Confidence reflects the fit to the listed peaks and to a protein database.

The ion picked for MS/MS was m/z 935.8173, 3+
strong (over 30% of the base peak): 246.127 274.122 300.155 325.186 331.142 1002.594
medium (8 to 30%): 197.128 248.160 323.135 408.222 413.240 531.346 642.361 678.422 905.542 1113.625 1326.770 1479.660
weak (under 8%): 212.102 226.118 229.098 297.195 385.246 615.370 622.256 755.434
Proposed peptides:
  C[Carbamidomethyl]LGLGDNKPTYMEPVQPGGLFGLITK	90%
Mods: carbamidomethylation on C1
Formula: C126H201N31O37S2
Precursor mass error: +2.1 ppm
Bond coverage: 9 of 25
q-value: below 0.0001
From protein: glycerophosphodiester phosphodiesterase (LOC100792750, I1M6K6)
Order not shown by the fragments: C1-L2, L4-E13, V15-Q16, G18-L20, G22-I24, T25-K26
Assignments: 197.128 int(PV) | 212.102 int(PGG) | 226.118 int(QP) | 246.127 a2 | 248.160 y2 | 274.122 b2 | 325.186 int(PVQ) | 331.142 b3 | 385.246 int(GLIT) | 531.346 y5 | 615.370 y12²⁺ | 622.256 int(PTYME) | 678.422 y6 | 905.542 y9 | 1002.594 y10 | 1113.625 y11-NH3 | 1326.770 y13 | 1479.660 b13

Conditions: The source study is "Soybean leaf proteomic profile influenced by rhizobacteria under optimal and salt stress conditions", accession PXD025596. In terms of species, the sample is from Glycine max. Recorded for this sample: material: leaf; setting: growth chamber, vermiculite; time: 28 days after planting. Proteins were proteolysed with trypsin. The instrument used was Q Exactive HF.